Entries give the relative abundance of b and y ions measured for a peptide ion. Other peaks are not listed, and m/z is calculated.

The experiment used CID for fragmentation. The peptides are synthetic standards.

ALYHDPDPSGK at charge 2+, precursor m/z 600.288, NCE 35
> (185.128 7) b2
> (204.134 28) y2
> (252.127 1) y5(2+)
> (291.166 34) y3
> (348.192 6) b3
> (349.169 1) b6(2+)
> (358.167 2) y7(2+)
> (388.219 999) y4
> (406.682 1) b7(2+)
> (426.696 74) y8(2+)
> (455.209 1) b8(2+)
> (485.251 84) b4
> (503.246 12) y5
> (508.228 160) y9(2+)
> (527.235 5) b10(2+)
> (564.770 32) y10(2+)
> (600.278 1) b5
> (600.299 1) y6
> (697.330 8) b6
> (715.326 90) y7
> (812.357 782) b7
> (852.385 60) y8
> (909.410 4) b8
> (996.442 10) b9
> (1015.448 24) y9
> (1053.464 12) b10
> (1128.532 1) y10

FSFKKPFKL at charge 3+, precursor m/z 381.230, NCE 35
> (132.102 29) y1
> (204.136 1) y3(2+)
> (235.108 196) b2
> (252.663 379) y4(2+)
> (260.197 30) y2
> (316.710 74) y5(2+)
> (319.687 116) b5(2+)
> (407.265 33) y3
> (441.747 24) b7(2+)
> (454.292 712) y7(2+)
> (497.808 999) y8(2+)
> (504.318 317) y4
> (505.795 352) b8(2+)
> (510.271 22) b4
> (632.413 50) y5
> (638.366 67) b5
> (735.419 6) b6
> (760.508 10) y6
> (882.487 5) b7

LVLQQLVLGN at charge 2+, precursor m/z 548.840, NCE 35
> (190.082 166) y2
> (213.160 35) b2
> (303.166 557) y3
> (326.244 39) b3
> (402.235 353) y4
> (454.302 158) b4
> (515.319 219) y5
> (582.361 190) b5
> (643.377 122) y6
> (695.445 370) b6
> (771.436 71) y7
> (794.513 999) b7
> (884.520 8) y8
> (907.598 573) b8
> (964.619 189) b9
> (983.588 2) y9

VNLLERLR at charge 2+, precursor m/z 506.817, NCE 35
> (175.119 606) y1
> (214.119 896) b2
> (287.177 74) y4(2+)
> (288.203 358) y2
> (327.203 511) b3
> (343.719 144) y5(2+)
> (363.219 25) b6(2+)
> (400.261 702) y6(2+)
> (440.287 247) b4
> (444.304 999) y3
> (457.283 664) y7(2+)
> (569.329 165) b5
> (573.347 340) y4
> (686.431 371) y5
> (725.430 581) b6
> (799.515 238) y6
> (838.515 794) b7
> (913.558 36) y7

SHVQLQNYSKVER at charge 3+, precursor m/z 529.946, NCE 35
> (175.119 25) y1
> (202.119 1) y3(2+)
> (225.098 251) b2
> (226.616 31) b4(2+)
> (266.166 4) y4(2+)
> (283.158 6) b5(2+)
> (304.162 17) y2
> (309.682 18) y5(2+)
> (324.167 122) b3
> (347.188 6) b6(2+)
> (391.214 20) y6(2+)
> (403.230 72) y3
> (404.209 31) b7(2+)
> (448.235 27) y7(2+)
> (452.225 40) b4
> (485.741 22) b8(2+)
> (512.265 133) y8(2+)
> (565.309 37) b5
> (568.807 125) y9(2+)
> (593.304 3) b10(2+)
> (618.357 118) y5
> (632.836 320) y10(2+)
> (642.838 4) b11(2+)
> (682.370 999) y11(2+)
> (693.368 31) b6
> (707.360 25) b12(2+)
> (750.900 1) y12(2+)
> (781.420 27) y6
> (807.411 36) b7
> (895.463 41) y7
> (970.474 13) b8
> (1023.522 17) y8
> (1057.506 6) b9
> (1136.606 15) y9
> (1185.601 1) b10

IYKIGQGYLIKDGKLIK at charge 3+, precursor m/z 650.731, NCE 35
> (187.144 2) y3(2+)
> (203.128 1) b3(2+)
> (251.192 2) y4(2+)
> (260.197 15) y2
> (277.155 43) b2
> (288.181 1) b5(2+)
> (337.216 7) y6(2+)
> (352.211 1) b6(2+)
> (373.281 19) y3
> (401.263 15) y7(2+)
> (405.250 59) b3
> (457.805 19) y8(2+)
> (462.253 9) b8(2+)
> (501.376 25) y4
> (514.347 21) y9(2+)
> (518.334 186) b4
> (575.337 41) b10(2+)
> (575.355 41) b5
> (624.390 67) y11(2+)
> (639.384 82) b11(2+)
> (673.424 81) y6
> (688.419 53) y12(2+)
> (696.898 35) b12(2+)
> (703.414 18) b6
> (716.930 449) y13(2+)
> (725.409 14) b13(2+)
> (760.435 34) b7
> (773.472 999) y14(2+)
> (789.456 42) b14(2+)
> (801.519 92) y7
> (837.519 918) y15(2+)
> (845.998 51) b15(2+)
> (902.540 308) b16(2+)
> (914.603 48) y8
> (919.051 147) y16(2+)
> (923.499 30) b8
> (1027.687 17) y9
> (1036.583 28) b9
> (1149.667 32) b10
> (1190.751 2) y10
> (1247.772 8) y11
> (1277.762 2) b11
> (1375.831 1) y12
> (1392.789 2) b12
> (1432.852 1) y13

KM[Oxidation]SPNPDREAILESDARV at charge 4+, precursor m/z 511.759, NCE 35
> (173.116 3) y3(2+)
> (182.088 2) b3(2+)
> (230.615 8) b4(2+)
> (230.629 8) y4(2+)
> (274.145 87) y5(2+)
> (274.187 87) y2
> (276.138 5) b2
> (287.636 37) b5(2+)
> (314.820 3) b8(3+)
> (336.163 4) b6(2+)
> (338.667 59) y6(2+)
> (345.224 93) y3
> (357.834 2) b9(3+)
> (363.170 4) b3
> (381.513 16) b10(3+)
> (395.209 101) y7(2+)
> (419.208 37) b11(3+)
> (420.230 14) y11(3+)
> (451.751 14) y8(2+)
> (456.903 245) b12(3+)
> (458.572 15) y12(3+)
> (460.222 114) b4
> (460.251 114) y4
> (471.727 14) b8(2+)
> (487.269 14) y9(2+)
> (490.923 116) y13(3+)
> (499.917 400) b13(3+)
> (528.928 136) b14(3+)
> (528.937 136) y14(3+)
> (536.248 6) b9(2+)
> (547.283 289) y5
> (561.288 36) y15(3+)
> (567.270 51) b15(3+)
> (571.767 164) b10(2+)
> (574.265 43) b5
> (590.299 5) y16(3+)
> (590.949 17) b16(3+)
> (628.309 999) b11(2+)
> (629.841 212) y11(2+)
> (639.311 17) y17(3+)
> (671.318 7) b6
> (676.326 142) y6
> (684.851 446) b12(2+)
> (687.355 15) y12(2+)
> (735.881 36) y13(2+)
> (749.372 241) b13(2+)
> (786.345 4) b7
> (789.410 14) y7
> (792.888 7) b14(2+)
> (792.902 7) y14(2+)
> (841.429 1) y15(2+)
> (850.401 5) b15(2+)
> (942.446 1) b8
> (1071.489 1) b9
> (1102.574 1) y10

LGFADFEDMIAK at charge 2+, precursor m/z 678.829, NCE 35
> (218.150 78) y2
> (318.181 150) b3
> (331.234 108) y3
> (389.218 129) b4
> (462.274 135) y4
> (484.723 24) y8(2+)
> (504.245 256) b5
> (520.242 30) y9(2+)
> (577.301 237) y5
> (593.776 706) y10(2+)
> (622.287 235) y11(2+)
> (651.314 334) b6
> (706.344 389) y6
> (780.356 120) b7
> (853.412 671) y7
> (895.383 104) b8
> (968.439 999) y8
> (1026.424 69) b9
> (1039.476 680) y9
> (1139.508 157) b10
> (1186.545 71) y10
> (1210.545 119) b11
> (1243.566 121) y11

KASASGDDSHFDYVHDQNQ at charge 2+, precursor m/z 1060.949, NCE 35
> (358.208 34) b4
> (389.178 64) y3
> (410.178 5) b9(2+)
> (445.241 25) b5
> (502.262 15) b6
> (504.205 69) y4
> (552.241 3) b11(2+)
> (583.249 3) y9(2+)
> (609.755 13) b12(2+)
> (617.289 272) b7
> (641.264 660) y5
> (691.286 36) b13(2+)
> (695.295 14) y11(2+)
> (732.316 588) b8
> (740.332 222) y6
> (752.808 15) y12(2+)
> (809.350 114) b15(2+)
> (810.321 60) y13(2+)
> (819.348 86) b9
> (838.832 15) y14(2+)
> (866.864 412) b16(2+)
> (882.348 24) y15(2+)
> (903.396 694) y7
> (917.867 61) y16(2+)
> (930.893 531) b17(2+)
> (956.407 340) b10
> (961.383 354) y17(2+)
> (987.914 841) b18(2+)
> (996.901 420) y18(2+)
> (1018.422 321) y8
> (1103.475 320) b11
> (1165.491 319) y9
> (1218.502 866) b12
> (1302.550 158) y10
> (1381.566 328) b13
> (1389.582 668) y11
> (1480.634 999) b14
> (1504.609 335) y12
> (1617.693 348) b15
> (1619.636 43) y13
> (1676.657 79) y14
> (1732.720 375) b16
> (1763.689 84) y15
> (1834.726 30) y16
> (1860.778 19) b17
> (1921.758 11) y17
> (1974.821 4) b18
> (1992.795 7) y18

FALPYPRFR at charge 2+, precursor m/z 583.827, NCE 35
> (175.119 42) y1
> (219.113 191) b2
> (288.174 65) y4(2+)
> (322.187 44) y2
> (332.197 47) b3
> (369.706 32) y5(2+)
> (418.232 999) y6(2+)
> (423.237 6) b7(2+)
> (429.250 10) b4
> (474.774 342) y7(2+)
> (478.288 9) y3
> (496.771 19) b8(2+)
> (510.293 86) y8(2+)
> (575.341 489) y4
> (592.313 5) b5
> (738.405 47) y5
> (835.457 469) y6
> (845.467 39) b7
> (948.541 22) y7
> (992.535 67) b8
> (1019.578 6) y8

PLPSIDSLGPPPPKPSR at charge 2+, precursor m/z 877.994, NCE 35
> (262.151 1) y2
> (308.197 2) b3
> (359.204 33) y3
> (395.229 11) b4
> (438.259 2) y8(2+)
> (466.769 5) y9(2+)
> (487.299 4) y4
> (508.313 10) b5
> (566.827 39) y11(2+)
> (584.352 22) y5
> (623.340 52) b6
> (624.341 23) y12(2+)
> (681.404 83) y6
> (710.372 13) b7
> (724.399 14) y14(2+)
> (747.422 5) b15(2+)
> (772.925 999) y15(2+)
> (778.457 63) y7
> (823.456 35) b8
> (829.467 63) y16(2+)
> (875.510 1) y8
> (880.477 1) b9
> (932.531 252) y9
> (977.530 9) b10
> (1045.615 38) y10
> (1074.583 11) b11
> (1132.647 147) y11
> (1171.636 14) b12
> (1247.674 73) y12
> (1360.758 12) y13
> (1396.783 32) b14
> (1447.790 10) y14
> (1493.836 1) b15
> (1544.843 42) y15
> (1580.868 42) b16
> (1657.927 1) y16

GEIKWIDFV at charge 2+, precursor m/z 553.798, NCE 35
> (187.071 110) b2
> (265.155 404) y2
> (300.155 149) b3
> (364.211 8) b6(2+)
> (380.182 386) y3
> (421.724 47) b7(2+)
> (428.250 145) b4
> (460.766 117) y7(2+)
> (493.266 77) y4
> (495.258 999) b8(2+)
> (525.287 104) y8(2+)
> (614.330 97) b5
> (679.345 216) y5
> (727.414 993) b6
> (807.440 313) y6
> (842.441 877) b7
> (920.524 232) y7
> (989.509 719) b8